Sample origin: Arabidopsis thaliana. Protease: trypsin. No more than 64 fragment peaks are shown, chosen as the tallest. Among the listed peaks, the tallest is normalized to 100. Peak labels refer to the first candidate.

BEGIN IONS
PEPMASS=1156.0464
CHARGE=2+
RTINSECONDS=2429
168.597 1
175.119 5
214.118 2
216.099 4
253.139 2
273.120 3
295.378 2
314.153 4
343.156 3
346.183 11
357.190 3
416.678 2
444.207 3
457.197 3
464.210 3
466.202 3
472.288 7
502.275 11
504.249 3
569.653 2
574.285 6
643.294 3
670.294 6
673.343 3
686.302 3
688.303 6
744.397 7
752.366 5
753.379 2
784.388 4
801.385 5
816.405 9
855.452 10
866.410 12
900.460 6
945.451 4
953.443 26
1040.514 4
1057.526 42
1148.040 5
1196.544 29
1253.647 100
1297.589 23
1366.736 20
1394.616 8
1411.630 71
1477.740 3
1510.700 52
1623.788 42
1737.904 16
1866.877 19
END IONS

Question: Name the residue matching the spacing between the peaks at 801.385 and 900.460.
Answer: The residue matching the gap of 99.075 is valine (V), residue mass 99.068.

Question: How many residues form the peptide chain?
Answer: Length: 23 residues.

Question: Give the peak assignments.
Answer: {"175.119": "y1+", "214.118": "VN internal", "216.099": "b2+", "273.120": "b3+", "346.183": "y3+", "357.190": "GWL internal", "502.275": "y5+", "670.294": "b7-H2O+", "688.303": "b7+", "752.366": "y7+", "801.385": "b8+", "866.410": "y9+", "900.460": "b9+", "953.443": "y10+", "1196.544": "y12+", "1297.589": "y13+", "1394.616": "y14-NH3+", "1411.630": "y14+", "1510.700": "y15+", "1623.788": "y16+"}

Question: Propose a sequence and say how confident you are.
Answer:
- SQGATGWLVNTGWSGGSYGVGNR - 99%

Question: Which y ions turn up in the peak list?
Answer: y1, y3, y5, y7, y9, y10, y12, y13, y14, y15 and y16.

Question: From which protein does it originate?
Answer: Phosphoenolpyruvate carboxykinase (ATP) 1 (PCK1, Q9T074), residues 552 to 574 (other genes whose proteins hold it: 3).

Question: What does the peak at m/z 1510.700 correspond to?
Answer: m/z 1510.700 is identified as y15+, representing the last 15 residues (VNTGWSGGSYGVGNR), charge 1+.

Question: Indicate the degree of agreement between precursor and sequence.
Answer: The expected m/z is 1156.0462, making the error +0.2 ppm.